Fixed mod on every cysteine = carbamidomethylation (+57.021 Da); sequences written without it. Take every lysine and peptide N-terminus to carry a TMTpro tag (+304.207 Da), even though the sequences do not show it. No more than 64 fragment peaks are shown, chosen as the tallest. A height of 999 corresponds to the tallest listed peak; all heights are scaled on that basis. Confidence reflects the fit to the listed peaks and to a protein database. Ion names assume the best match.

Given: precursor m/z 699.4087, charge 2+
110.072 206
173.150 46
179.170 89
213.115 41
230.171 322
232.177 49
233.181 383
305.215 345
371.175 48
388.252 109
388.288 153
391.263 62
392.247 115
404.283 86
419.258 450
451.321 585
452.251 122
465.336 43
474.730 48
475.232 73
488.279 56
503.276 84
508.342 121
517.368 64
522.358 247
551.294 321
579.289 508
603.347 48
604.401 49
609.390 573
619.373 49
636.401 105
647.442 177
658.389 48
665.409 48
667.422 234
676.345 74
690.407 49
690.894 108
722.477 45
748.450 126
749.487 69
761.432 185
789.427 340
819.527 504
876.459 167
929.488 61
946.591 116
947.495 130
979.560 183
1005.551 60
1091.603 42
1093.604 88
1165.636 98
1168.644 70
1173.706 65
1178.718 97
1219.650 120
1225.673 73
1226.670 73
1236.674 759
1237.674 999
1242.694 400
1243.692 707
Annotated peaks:
  451.321 y1 +K
  522.358 y2 +A
  609.390 y3 +S
  722.477 y4 +I
  819.527 y5 +P
  979.560 y6 +C
  419.258 b1 +N
  579.289 b2 +C
  676.345 b3 +P
  789.427 b4 +I
  876.459 b5 +S
  947.495 b6 +A
  929.488 b6-H2O
  391.263 a1
  551.294 a2
  761.432 a4
  690.407 parent-H2O++
  690.894 parent-NH3++
  371.175 internal-CPI
  305.215 cleaved tag
Candidate peptides:
#1 NCPISAK 99%
Molecular formula: C48[13C]14H106N12[15N]4O17S | Intensity explained: 42% | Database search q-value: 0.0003 | Protein: Microtubule-actin cross-linking factor 1, isoforms 1/2/3/4/5 (MACF1, Q9UPN3) | Position in protein: 4824-4830 | Protein's organism: Homo sapiens | Precursor neutral mass: 1396.803 Da

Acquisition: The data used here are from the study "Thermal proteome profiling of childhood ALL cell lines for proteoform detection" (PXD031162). The sample was obtained from Homo sapiens. Conditions of this sample: material: cells; health: childhood B cell precursor acute lymphoblastic leukemia; extract: soluble protein after heat treatment; fraction: 57. The proteins were cleaved with trypsin. Acquisition: HCD on Q Exactive HF.